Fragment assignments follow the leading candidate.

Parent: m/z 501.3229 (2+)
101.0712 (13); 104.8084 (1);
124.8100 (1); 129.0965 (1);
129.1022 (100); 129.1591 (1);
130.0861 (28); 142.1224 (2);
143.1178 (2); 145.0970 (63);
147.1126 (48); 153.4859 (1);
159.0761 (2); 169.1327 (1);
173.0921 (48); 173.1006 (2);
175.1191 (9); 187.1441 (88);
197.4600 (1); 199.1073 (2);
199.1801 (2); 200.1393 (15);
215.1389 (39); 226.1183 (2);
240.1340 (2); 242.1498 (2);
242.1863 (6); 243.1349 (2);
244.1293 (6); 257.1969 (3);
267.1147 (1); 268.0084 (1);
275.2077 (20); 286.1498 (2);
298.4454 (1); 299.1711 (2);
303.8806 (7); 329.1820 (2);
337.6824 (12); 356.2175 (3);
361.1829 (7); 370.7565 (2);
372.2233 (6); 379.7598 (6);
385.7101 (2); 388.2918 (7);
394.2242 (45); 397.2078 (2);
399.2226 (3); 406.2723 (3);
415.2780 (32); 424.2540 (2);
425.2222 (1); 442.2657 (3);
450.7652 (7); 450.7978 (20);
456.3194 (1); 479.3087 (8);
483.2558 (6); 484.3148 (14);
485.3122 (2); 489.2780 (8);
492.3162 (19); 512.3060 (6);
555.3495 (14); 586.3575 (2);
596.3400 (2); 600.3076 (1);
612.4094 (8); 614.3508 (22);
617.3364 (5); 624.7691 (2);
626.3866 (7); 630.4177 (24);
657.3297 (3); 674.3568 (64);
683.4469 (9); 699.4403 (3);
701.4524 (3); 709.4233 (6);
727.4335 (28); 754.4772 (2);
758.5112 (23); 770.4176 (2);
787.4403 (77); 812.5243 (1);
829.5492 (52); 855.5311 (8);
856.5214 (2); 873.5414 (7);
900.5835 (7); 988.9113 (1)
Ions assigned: 147.1126 [y1 +K], 275.2077 [y2 +K], 388.2918 [y3 +L], 630.4177 [y5 +EL], 758.5112 [y6 +K], 379.7598 [y6²⁺], 829.5492 [y7 +A], 415.2780 [y7²⁺], 900.5835 [y8 +A], 450.7978 [y8²⁺], 173.0921 [b2 +TA], 244.1293 [b3 +A], 372.2233 [b4 +K], 614.3508 [b6 +EL], 727.4335 [b7 +L], 855.5311 [b8 +K], 129.1022 [y1-H2O], 130.0861 [y1-NH3], 257.1969 [y2-H2O], 612.4094 [y5-H2O], 370.7565 [y6-H2O²⁺], 812.5243 [y7-NH3], 406.2723 [y7-H2O²⁺], 226.1183 [b3-H2O], 483.2558 [b5-H2O], 596.3400 [b6-H2O], 709.4233 [b7-H2O], 145.0970 [a2], 586.3575 [a6], 699.4403 [a7], 492.3162 [prec-H2O²⁺], 200.1393 [int AK], 215.1389 [int EL-CO], 242.1863 [int LK], 243.1349 [int EL], 329.1820 [int AKE], 356.2175 [int ELL], 442.2657 [int AKEL], 484.3148 [int KELL]
Possible sequences:
#1 TAAKELLKK, very high, 99%
Matched intensity: 60%; Bonds covered: 7 of 8; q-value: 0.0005; Source protein: Isoleucine--tRNA ligase, mitochondrial (IARS2, Q9NSE4); Species: Homo sapiens; Precursor neutral mass: 1000.631 Da

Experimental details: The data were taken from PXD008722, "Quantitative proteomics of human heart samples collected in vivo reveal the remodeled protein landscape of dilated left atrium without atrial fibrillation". The sample is from Homo sapiens. The sample: material: right atrium biopsy; clinical group: mitral valve regurgitation; fraction: 8. The protein sample was treated with trypsin for digestion. Acquisition details: instrument Q Exactive, fragmentation HCD.